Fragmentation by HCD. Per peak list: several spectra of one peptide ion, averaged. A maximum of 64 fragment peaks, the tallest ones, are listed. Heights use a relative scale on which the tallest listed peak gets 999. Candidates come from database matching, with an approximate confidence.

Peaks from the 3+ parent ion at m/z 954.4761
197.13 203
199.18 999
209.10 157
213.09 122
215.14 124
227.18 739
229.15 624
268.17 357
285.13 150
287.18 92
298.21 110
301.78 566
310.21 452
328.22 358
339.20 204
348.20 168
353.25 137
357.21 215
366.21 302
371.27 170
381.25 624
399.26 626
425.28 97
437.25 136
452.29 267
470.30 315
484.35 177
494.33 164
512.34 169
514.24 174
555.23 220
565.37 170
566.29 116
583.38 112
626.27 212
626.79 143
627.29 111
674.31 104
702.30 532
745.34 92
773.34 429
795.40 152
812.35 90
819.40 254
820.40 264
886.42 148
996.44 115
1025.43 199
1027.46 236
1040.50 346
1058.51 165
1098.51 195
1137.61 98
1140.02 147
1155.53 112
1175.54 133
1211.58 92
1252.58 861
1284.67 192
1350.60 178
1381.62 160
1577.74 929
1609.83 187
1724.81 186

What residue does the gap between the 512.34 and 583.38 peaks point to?
Difference 71.04, in line with alanine (A) (residue mass 71.04).

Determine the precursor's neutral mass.
Computed: 2860.406 Da. Method: (m/z − 1.00728) × 3.

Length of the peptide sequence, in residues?
Residues: 28.

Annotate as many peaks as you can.
int(PV) (197.13) | a2 (199.18) | int(AH) (209.10) | int(PD) (213.09) | int(LT) (215.14) | b2 (227.18) | y2 (229.15) | int(HF) (285.13) | b3-H2O (310.21) | b3 (328.22) | y3-H2O (348.20) | int(TALA) (357.21) | y3 (366.21) | a4 (371.27) | b4-H2O (381.25) | b4 (399.26) | y4 (437.25) | a5 (484.35) | b5-H2O (494.33) | b5 (512.34) | b6-H2O (565.37) | y5 (566.29) | b6 (583.38) | y12(2+) (626.79) | y12(2+) isotope (627.29) | y7 (795.40) | y10 (1040.50) | b12 (1137.61) | y22(2+) (1140.02) | y11 (1155.53) | y23(2+) (1175.54) | y12 (1252.58) | b13 (1284.67) | y13 (1381.62) | y15 (1577.74) | b16 (1609.83) | y16 (1724.81)

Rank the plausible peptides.
LLTALAGMSAAHFPVEPDSGTTQEAHPL
Posterior probability: 99%

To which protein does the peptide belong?
Putative aminopeptidase SgcX (sgcX, P39366), residues 346 to 373.